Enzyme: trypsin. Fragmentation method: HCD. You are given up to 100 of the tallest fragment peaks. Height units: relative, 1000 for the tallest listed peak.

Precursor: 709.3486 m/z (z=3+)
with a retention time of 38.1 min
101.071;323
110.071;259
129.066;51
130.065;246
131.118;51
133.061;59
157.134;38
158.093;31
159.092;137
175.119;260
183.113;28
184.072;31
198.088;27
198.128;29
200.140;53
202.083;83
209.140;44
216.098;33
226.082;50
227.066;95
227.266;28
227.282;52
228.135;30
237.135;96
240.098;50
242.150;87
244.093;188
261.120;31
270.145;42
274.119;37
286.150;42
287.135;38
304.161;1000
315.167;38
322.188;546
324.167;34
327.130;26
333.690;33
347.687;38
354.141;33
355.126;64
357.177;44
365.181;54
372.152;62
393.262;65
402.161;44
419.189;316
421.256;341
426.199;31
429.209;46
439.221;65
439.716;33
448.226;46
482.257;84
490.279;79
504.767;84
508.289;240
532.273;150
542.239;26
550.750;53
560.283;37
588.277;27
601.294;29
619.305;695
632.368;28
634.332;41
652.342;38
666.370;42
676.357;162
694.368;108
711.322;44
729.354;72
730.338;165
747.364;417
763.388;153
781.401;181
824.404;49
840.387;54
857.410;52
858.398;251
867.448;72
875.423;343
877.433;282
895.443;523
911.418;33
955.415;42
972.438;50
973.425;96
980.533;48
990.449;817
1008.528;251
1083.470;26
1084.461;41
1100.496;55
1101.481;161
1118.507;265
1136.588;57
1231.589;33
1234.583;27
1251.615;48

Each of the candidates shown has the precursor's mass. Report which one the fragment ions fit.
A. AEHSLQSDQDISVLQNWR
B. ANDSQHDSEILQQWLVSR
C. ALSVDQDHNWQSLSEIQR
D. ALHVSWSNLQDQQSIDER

D. For the b and y ions, the match counts are 2 for A, 2 for B, 2 for C and 22 for D.

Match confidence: almost certain, 99%
Assignments: 101.071 (imm(Q)); 110.071 (imm(H)); 157.134 (a2+); 158.093 (y1-NH3+); 159.092 (imm(W)); 175.119 (y1+); 184.072 (internal-SN-H2O); 198.088 (internal-QS-H2O); 200.140 (internal-NL-CO); 202.083 (internal-SN); 209.140 (internal-HV-CO); 216.098 (internal-QS); 228.135 (internal-NL); 237.135 (internal-HV); 242.150 (internal-LQ); 244.093 (internal-QD); 274.119 (internal-SW); 286.150 (y2-H2O+); 287.135 (y2-NH3+); 304.161 (y2+); 315.167 (internal-SNL); 322.188 (b3+); 324.167 (internal-HVS); 347.687 (b6++); 357.177 (internal-LQD); 365.181 (y6-H2O++); 372.152 (internal-QDQ); 393.262 (a4+); 402.161 (y3-NH3+); 419.189 (y3+); 421.256 (b4+); 429.209 (y7-H2O++); 439.221 (b8-H2O++); 439.716 (b8-NH3++); 448.226 (b8++); 490.279 (b5-H2O+); 504.767 (b9++); 508.289 (b5+); 532.273 (y4+); 550.750 (y9-H2O++); 560.283 (b10-NH3++); 601.294 (y5-H2O+); 619.305 (y5+); 666.370 (a6+); 676.357 (b6-H2O+); 694.368 (b6+); 729.354 (y6-H2O+); 730.338 (y6-NH3+); 747.364 (y6+); 763.388 (b7-H2O+); 781.401 (b7+); 857.410 (y7-H2O+); 858.398 (y7-NH3+); 867.448 (a8+); 875.423 (y7+); 877.433 (b8-H2O+); 895.443 (b8+); 972.438 (y8-H2O+); 973.425 (y8-NH3+); 980.533 (a9+); 990.449 (y8+); 1008.528 (b9+); 1100.496 (y9-H2O+); 1101.481 (y9-NH3+); 1118.507 (y9+); 1136.588 (b10+); 1231.589 (y10+); 1234.583 (b11-NH3+); 1251.615 (b11+)